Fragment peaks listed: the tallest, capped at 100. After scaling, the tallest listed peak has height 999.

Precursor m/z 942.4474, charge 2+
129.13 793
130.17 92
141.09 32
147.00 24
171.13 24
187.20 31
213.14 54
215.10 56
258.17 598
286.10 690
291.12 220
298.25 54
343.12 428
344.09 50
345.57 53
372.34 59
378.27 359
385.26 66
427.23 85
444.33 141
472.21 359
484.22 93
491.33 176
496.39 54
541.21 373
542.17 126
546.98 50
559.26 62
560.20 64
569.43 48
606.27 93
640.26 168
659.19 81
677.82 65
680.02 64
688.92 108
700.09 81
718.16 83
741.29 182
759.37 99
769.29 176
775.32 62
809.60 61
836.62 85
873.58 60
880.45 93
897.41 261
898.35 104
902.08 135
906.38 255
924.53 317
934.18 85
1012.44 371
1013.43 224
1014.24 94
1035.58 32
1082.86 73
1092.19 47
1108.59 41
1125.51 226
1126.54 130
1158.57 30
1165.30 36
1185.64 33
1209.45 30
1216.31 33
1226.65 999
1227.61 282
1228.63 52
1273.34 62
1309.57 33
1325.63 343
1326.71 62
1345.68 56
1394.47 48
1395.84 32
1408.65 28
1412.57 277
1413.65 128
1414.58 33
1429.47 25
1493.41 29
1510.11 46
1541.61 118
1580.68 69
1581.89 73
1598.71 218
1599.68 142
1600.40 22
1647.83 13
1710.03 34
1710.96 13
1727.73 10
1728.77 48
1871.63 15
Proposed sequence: (cam)-VEGESVTLDQYDISGSK - 85%
Modified residues: carbamidomethylation on the N-terminus; Calculated monoisotopic mass: 1882.8796 Da; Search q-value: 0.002; Protein match: Calcium-transporting ATPase (atp2a1, Q642Z0); Species: Danio rerio; Residues the ladder does not order: G15-S16
Assigned peaks: 147.00 (y1), 291.12 (y3), 378.27 (y4), 491.33 (y5), 606.27 (y6), 769.29 (y7), 897.41 (y8), 1012.44 (y9), 1125.51 (y10), 1226.65 (y11), 1325.63 (y12), 1412.57 (y13), 1541.61 (y14), 1598.71 (y15), 1727.73 (y16), 286.10 (b2), 343.12 (b3), 472.21 (b4), 559.26 (b5), 759.37 (b7), 880.45 (y8-NH3), 1108.59 (y10-NH3), 1209.45 (y11-NH3), 1580.68 (y15-H2O), 541.21 (b5-H2O), 640.26 (b6-H2O), 741.29 (b7-H2O), 129.13 (a1), 258.17 (a2), 444.33 (a4), 934.18 (precursor-NH3^2+), 542.17 (b5-H2O isotope), 898.35 (y8 isotope), 1013.43 (y9 isotope), 1126.54 (y10 isotope), 1227.61 (y11 isotope), 1326.71 (y12 isotope), 1413.65 (y13 isotope), 1599.68 (y15 isotope)

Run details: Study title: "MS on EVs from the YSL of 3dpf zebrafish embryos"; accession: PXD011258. organism=Danio rerio. Proteins were cut into peptides with trypsin. Fragment spectra were generated by HCD and measured on LTQ Orbitrap. MS2 resolution: low (0.5 m/z tolerance).